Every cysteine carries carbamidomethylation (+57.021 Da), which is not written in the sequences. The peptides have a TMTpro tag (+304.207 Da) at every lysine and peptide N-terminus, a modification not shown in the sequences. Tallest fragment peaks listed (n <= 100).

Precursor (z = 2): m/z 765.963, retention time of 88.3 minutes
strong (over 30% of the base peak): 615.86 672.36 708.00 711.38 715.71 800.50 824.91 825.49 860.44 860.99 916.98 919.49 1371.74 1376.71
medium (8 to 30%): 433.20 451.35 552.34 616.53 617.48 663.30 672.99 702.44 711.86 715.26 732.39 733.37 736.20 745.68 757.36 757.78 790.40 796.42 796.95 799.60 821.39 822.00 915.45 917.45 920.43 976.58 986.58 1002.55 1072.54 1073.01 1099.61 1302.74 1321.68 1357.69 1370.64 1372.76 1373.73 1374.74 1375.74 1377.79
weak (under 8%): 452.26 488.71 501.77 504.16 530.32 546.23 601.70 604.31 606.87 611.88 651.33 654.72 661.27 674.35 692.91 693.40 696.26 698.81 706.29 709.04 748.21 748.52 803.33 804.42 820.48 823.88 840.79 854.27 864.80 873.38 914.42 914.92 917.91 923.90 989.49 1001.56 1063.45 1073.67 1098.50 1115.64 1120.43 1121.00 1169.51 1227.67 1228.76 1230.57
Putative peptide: QLADAVVLLER
Confidence: 0.90
Mods: only the fixed ones; Elemental formula: C62[13C]7H120N16[15N]2O20; Theoretical neutral mass: 1529.9102 Da; Explained intensity: 7%; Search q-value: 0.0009; Organism: Streptomyces formicae; Residues whose order the peaks leave open: E10-R11
Ion assignments:
433.20,b1
530.32,y4
546.23,b2
715.26,b4-NH3
732.39,b4
799.60,y7
803.33,b5
914.42,y8
1001.56,b7
1227.67,b9

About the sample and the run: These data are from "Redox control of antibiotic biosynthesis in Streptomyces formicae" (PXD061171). Sample from Streptomyces formicae. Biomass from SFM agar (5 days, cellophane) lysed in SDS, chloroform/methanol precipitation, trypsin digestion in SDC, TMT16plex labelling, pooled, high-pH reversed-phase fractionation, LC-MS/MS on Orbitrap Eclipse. Conditions of this sample: material: whole-cell biomass; medium: SFM agar; time: 5 days growth. Digestion enzyme: trypsin. How were the spectra acquired? On Orbitrap Eclipse, using CID. Fragment masses are of low resolution, good to about 0.5 m/z.